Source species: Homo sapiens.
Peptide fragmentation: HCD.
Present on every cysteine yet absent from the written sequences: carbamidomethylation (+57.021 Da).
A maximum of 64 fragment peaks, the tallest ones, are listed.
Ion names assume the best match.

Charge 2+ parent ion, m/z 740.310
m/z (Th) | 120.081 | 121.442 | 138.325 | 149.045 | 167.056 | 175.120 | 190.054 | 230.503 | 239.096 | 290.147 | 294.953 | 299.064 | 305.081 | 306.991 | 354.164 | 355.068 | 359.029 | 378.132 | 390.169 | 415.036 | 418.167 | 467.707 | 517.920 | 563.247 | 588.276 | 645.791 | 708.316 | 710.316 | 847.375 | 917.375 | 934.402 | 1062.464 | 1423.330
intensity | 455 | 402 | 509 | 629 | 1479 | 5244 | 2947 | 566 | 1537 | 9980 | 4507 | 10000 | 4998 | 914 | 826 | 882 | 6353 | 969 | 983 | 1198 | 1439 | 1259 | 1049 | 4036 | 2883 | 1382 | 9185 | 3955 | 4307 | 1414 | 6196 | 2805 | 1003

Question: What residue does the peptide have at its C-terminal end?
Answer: Arginine, symbol R.

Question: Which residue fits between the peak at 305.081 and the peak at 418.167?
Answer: Gap: 113.086 | Match: leucine or isoleucine (L/I) | Residue mass: 113.084

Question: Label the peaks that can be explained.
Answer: y1 +R = 175.120, y2 +D = 290.147, y5 +GTD = 563.247, y6 +F = 710.316, y7 +H = 847.375, y8 +S = 934.402, y8(2+) = 467.707, y9 +Q = 1062.464, y10(2+) +L = 588.276, y11(2+) +D = 645.791, b1 +(ac)-M(ox) = 190.054, b2 +D = 305.081, b3 +L = 418.167, b7 = 917.375, b3-CH4SO = 354.164, a3 = 390.169, prec-CH4SO(2+) = 708.316, imm. F = 120.081

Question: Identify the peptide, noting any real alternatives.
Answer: (ac)-M(ox)DLQSHFGTDDR
P(correct): 90%

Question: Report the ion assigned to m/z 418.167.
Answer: m/z 418.167 is assigned as b3, that is, the first 3 residues (MDL), charge 1+.

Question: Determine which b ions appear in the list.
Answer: b1, b2, b3 and b7.

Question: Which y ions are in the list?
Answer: y1, y2, y5, y6, y7, y8, y9, y10 and y11.

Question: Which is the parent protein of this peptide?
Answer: Nucleolar protein 8 (NOL8, Q76FK4), residues 867 to 878.